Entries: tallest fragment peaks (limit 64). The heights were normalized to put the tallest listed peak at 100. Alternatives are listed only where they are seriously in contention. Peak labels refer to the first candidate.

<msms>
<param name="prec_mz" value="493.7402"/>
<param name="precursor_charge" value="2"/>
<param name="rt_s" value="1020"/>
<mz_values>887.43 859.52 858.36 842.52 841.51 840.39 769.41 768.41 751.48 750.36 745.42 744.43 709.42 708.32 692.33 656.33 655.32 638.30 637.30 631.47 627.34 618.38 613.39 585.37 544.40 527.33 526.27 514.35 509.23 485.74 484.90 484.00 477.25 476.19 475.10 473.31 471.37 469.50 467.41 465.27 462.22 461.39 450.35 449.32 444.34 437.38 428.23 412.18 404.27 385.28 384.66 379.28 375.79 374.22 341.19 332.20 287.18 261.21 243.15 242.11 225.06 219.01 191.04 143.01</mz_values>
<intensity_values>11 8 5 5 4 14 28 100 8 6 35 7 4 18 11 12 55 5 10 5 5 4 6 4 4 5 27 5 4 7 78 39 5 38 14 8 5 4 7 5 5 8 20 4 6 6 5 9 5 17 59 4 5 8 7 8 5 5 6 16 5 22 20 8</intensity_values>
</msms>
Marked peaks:
m/z 341.19: y3
m/z 412.18: y4
m/z 526.27: y5
m/z 655.32: y6
m/z 768.41: y7
m/z 384.66: y7++
m/z 450.35: y8++
m/z 219.01: b2
m/z 332.20: b3
m/z 840.39: b8
m/z 509.23: y5-NH3
m/z 637.30: y6-H2O
m/z 750.36: y7-H2O
m/z 191.04: a2
m/z 484.90: precursor-H2O++
m/z 527.33: y5 M+1
m/z 656.33: y6 M+1
m/z 769.41: y7 M+1
m/z 841.51: b8 M+1
Best match: SMLENAGHK
Match confidence: 0.99
Chemical formula: C40H67N13O14S | Mass error: +0.7 ppm | Explained intensity: 55% | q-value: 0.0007 | From protein: UDP-N-acetylmuramoyl-L-alanyl-D-glutamate--2,6-diaminopimelate ligase (murE, A0A1M6EX49) | Position in protein: 132-140 | Species: Butyrivibrio fibrisolvens | Neutral mass: 985.466 Da

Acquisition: The digestion used trypsin. Fragmentation was carried out by CID. The fragment scans are low resolution (about ±0.5 m/z).